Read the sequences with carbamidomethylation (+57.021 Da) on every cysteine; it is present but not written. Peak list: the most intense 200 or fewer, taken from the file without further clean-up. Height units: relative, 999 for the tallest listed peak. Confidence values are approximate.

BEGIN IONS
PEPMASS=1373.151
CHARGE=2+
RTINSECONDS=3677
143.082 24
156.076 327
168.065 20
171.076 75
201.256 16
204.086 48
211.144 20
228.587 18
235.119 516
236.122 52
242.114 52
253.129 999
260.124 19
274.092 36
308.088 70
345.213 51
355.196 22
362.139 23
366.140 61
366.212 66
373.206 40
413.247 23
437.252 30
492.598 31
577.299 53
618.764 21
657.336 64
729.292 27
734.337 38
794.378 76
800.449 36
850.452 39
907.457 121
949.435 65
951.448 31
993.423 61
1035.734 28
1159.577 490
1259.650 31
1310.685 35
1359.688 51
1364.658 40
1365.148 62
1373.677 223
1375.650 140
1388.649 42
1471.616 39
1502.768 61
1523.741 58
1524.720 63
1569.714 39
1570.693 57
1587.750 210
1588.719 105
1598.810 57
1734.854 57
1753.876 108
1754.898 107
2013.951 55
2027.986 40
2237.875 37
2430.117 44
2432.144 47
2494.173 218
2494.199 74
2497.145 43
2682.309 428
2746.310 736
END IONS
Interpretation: TTGIVM(ox)DSGDGFTHTVPIYEGNALPH (80%)
Peak identities: 156.076 is y1, 235.119 is y2-H2O, 236.122 is y2-H2O M+1, 242.114 is b3-H2O, 253.129 is y2, 260.124 is b3, 345.213 is a4, 355.196 is b4-H2O, 362.139 is int(VM(ox)D), 366.212 is y3, 373.206 is b4, 437.252 is y4, 734.337 is b7, 993.423 is b10, 1310.685 is y12, 1734.854 is y16-H2O

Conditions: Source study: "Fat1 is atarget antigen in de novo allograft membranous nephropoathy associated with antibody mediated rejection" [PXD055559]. The sample comes from Homo sapiens. Glomeruli laser-microdissected from 10 µm FFPE kidney sections, heat-extracted, trypsin-digested; nanoLC-ESI-MS/MS on Q Exactive or Orbitrap Exploris 480 with Ultimate 3000 RSLCnano, data-dependent acquisition, label-free. Sample conditions: material: kidney allograft glomeruli (laser-microdissected, FFPE). Cleaved with trypsin.